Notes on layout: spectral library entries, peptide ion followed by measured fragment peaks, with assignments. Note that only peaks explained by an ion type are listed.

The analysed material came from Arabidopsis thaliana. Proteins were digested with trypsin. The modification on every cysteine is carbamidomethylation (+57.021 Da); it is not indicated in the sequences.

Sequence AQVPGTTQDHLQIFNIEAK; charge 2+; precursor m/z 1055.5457
```
"1811.92","44" [y16]
"1794.90","8" [y16-NH3]
"1715.87","6" [y15 iso1]
"1714.87","5" [y15]
"1650.83","5" [b15]
"1556.80","5" [y13]
"1389.69","6" [b13]
"1327.69","7" [y11]
"1276.63","8" [b12]
"1212.67","15" [y10]
"1148.57","5" [b11]
"1075.61","6" [y9]
"1047.03","8" [p-NH3^2]
"1035.49","5" [b10]
"962.53","10" [y8]
"956.00","14" [y17^2]
"947.49","4" [y17-NH3^2]
"946.97","5" [b17^2]
"906.47","97" [y16^2]
"897.45","10" [y16-H2O^2]
"834.47","8" [y7]
"721.38","16" [y6]
"600.26","13" [int PGTTQD]
"574.32","12" [y5]
"460.27","6" [y4]
"357.18","5" [int NIE]
"347.19","17" [y3]
"329.18","13" [y3-H2O]
"299.17","21" [b3]
"256.13","7" [int PGT]
"218.15","16" [y2]
"200.10","100" [b2]
"183.08","16" [b2-NH3]
"147.11","7" [y1]
```
Confidence: secure

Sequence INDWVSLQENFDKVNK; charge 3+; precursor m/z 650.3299
```
"1420.75","19" [y12]
"1321.68","71" [y11]
"1121.55","39" [y9]
"1104.54","30" [y9-NH3]
"993.50","49" [y8]
"918.44","21" [y15^2]
"864.46","45" [y7]
"861.43","20" [y14^2]
"750.40","23" [y6]
"710.88","41" [y12^2]
"661.34","64" [y11^2]
"561.28","22" [y9^2]
"488.32","23" [y4]
"416.16","38" [int NDW]
"401.18","15" [int DWV]
"360.23","26" [y3]
"343.16","51" [b3]
"261.16","49" [y2]
"244.13","17" [y2-NH3]
"228.13","36" [b2]
"211.11","24" [b2-NH3]
"159.09","100" [imm. W]
"147.11","36" [y1]
```
Confidence: secure

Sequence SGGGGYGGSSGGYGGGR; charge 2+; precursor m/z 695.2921
```
"1074.45","20" [y12]
"911.40","100" [y11]
"854.37","33" [y10]
"797.35","18" [y9]
"710.32","19" [y8]
"623.29","19" [y7]
"461.18","15" [b6-H2O]
"346.18","19" [y4]
"316.12","10" [b5]
"298.11","18" [b5-H2O]
"232.14","10" [y2]
"175.12","9" [y1]
"145.06","10" [b2]
"136.08","23" [imm. Y]
```
Confidence: secure